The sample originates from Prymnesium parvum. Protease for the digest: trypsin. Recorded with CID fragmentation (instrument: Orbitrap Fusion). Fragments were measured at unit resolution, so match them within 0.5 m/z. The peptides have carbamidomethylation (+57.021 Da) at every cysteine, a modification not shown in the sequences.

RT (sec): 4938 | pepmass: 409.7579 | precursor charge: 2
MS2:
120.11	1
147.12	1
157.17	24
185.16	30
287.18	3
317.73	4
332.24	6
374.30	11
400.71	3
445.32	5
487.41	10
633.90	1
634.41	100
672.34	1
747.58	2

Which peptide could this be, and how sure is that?
1. ALFLGGLK (0.99)

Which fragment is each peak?
634.41 [y6], 185.16 [b2], 157.17 [a2], 374.30 [y4], 487.41 [y5], 332.24 [b3], 445.32 [b4], 317.73 [y6^2], 400.71 [parent-18^2], 147.12 [y1], 120.11 [Imm-F]

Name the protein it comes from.
Translation initiation factor IF-2, chloroplastic (AB1Y20_008484, A0AB34IRM9), residues 577 to 584.

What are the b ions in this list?
b2, b3 and b4.

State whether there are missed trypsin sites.
No missed sites.